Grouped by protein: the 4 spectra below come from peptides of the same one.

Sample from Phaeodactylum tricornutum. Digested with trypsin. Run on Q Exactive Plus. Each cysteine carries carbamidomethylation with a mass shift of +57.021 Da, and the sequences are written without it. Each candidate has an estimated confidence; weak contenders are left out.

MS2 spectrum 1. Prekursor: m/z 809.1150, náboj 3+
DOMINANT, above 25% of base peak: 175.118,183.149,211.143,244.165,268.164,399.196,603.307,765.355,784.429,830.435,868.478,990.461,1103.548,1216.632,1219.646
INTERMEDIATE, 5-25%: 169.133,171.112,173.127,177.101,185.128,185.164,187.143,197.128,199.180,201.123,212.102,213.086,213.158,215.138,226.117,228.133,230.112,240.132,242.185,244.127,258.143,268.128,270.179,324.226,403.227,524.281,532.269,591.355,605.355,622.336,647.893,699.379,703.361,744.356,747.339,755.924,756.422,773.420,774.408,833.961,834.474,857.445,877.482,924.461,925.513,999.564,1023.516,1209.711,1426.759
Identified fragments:
ion	m/z
b3-H2O(2+)	169.13
y1	175.12
int GGL	228.13
b2	242.19
int PII	324.23
y3	403.23
y4	532.27
y5	603.31
b10(2+)	605.36
y6-NH3	699.38
y7	773.42
y8	830.44
y15(2+)	857.45
y9	990.46
b8	999.56
y10	1103.55
b10	1209.71
y11	1216.63
y13	1426.76
Top hit: IKLNDKWTPIILCGGLAEIDR (0.99)

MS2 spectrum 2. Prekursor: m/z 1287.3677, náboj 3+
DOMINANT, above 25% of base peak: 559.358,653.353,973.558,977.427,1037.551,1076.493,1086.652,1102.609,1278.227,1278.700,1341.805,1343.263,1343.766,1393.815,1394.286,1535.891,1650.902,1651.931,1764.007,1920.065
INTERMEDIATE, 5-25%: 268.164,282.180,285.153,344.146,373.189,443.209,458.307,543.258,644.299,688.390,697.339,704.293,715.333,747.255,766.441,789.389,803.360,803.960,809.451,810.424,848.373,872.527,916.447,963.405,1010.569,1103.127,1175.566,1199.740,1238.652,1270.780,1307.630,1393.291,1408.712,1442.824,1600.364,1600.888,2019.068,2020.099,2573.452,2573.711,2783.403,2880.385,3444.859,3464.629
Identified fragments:
ion	m/z
int LPG	268.16
int GQV	285.15
int DEV	344.15
b3	373.19
y4	458.31
b5-H2O	543.26
y5	559.36
b6-H2O	644.30
y6	688.39
b7-H2O	715.33
b8	848.37
y8	872.53
y9	973.56
b9	977.43
b10	1076.49
y10	1086.65
y22(2+)	1102.61
b11	1175.57
y11	1199.74
y12	1270.78
y26-NH3(2+)	1278.23
y13	1341.81
y27(2+)	1343.26
y27(2+) iso1	1343.77
y15	1535.89
y16	1650.90
y17	1764.01
y19	1920.07
Top hit: VICSTTADEVVLPGLTGQVGVLDGHAALITALETGLLR (0.99)

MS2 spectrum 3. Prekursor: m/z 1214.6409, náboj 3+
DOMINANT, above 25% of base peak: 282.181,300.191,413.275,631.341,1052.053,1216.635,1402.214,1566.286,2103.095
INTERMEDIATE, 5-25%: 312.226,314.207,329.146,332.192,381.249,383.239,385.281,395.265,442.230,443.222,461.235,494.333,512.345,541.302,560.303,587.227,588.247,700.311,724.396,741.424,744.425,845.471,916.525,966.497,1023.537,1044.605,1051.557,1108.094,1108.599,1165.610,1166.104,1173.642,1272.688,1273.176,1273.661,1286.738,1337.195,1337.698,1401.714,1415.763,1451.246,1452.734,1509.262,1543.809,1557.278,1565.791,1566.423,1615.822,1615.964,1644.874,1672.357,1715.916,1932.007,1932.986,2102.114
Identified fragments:
ion	m/z
b3-H2O	282.18
b3	300.19
int VLV	312.23
int TVL	314.21
int VND	329.15
y3	332.19
a4	385.28
b4-H2O	395.27
b4	413.28
int LVND	442.23
y4-H2O	443.22
y4	461.24
b5-H2O	494.33
b5	512.35
y5	560.30
y6	631.34
b7-NH3	724.40
b7	741.42
y7	744.43
y8	845.47
y18(2+)	966.50
y10	1044.61
y20(2+)	1051.56
y20(2+) iso1	1052.05
y21(2+)	1108.09
y21(2+) iso1	1108.60
y22(2+)	1165.61
y22(2+) iso1	1166.10
y11	1173.64
y24(2+)	1272.69
y12	1286.74
y25(2+)	1337.20
y26(2+)	1401.71
y26(2+) iso1	1402.21
y13	1415.76
y27(2+)	1451.25
y14	1543.81
y29-NH3(2+)	1557.28
y29(2+)	1565.79
y29(2+) iso1	1566.29
y15	1644.87
y16	1715.92
y18	1932.01
y20	2102.11
Top hit: VTVLVNDVEELTDIGLSEATQELEKATLAVENAK (0.99)

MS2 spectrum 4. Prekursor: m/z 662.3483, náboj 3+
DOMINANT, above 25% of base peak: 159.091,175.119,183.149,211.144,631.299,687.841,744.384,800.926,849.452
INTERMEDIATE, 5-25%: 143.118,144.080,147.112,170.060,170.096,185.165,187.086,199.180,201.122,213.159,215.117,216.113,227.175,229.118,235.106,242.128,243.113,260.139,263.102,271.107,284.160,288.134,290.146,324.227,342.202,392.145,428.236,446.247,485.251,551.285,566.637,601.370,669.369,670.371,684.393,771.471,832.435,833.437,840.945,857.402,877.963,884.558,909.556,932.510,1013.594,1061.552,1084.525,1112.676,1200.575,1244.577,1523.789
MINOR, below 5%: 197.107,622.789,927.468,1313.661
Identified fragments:
ion	m/z
imm W	159.09
y1	175.12
int PI-CO	183.15
int II-CO	199.18
int ID-CO	201.12
int PI	211.14
int II	227.18
int ID	229.12
a2	260.14
b2	288.13
y2	290.15
int PII	324.23
y3-H2O	428.24
y3	446.25
y10(2+)	551.29
y15(3+)	566.64
y11-NH3(2+)	622.79
y11(2+)	631.30
y12(2+)	687.84
y13(2+)	744.38
y14(2+)	800.93
y15-NH3(2+)	840.95
y15(2+)	849.45
y7-NH3	857.40
y11-NH3	1244.58
Top hit: WTPIILCGGLAEIDRDR (0.99)

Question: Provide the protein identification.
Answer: ATP synthase epsilon chain, chloroplastic (atpE, A0T0D1).

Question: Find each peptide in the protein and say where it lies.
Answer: VICSTTADEVVLPGLTGQVGVLDGHAALITALETGLLR (13-50), IKLNDKWTPIILCGGLAEIDR (51-71), WTPIILCGGLAEIDRDR (57-73), VTVLVNDVEELTDIGLSEATQELEKATLAVENAK (74-107).

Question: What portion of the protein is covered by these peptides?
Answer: The peptides cover 95 of the 133 residues, i.e. 71%.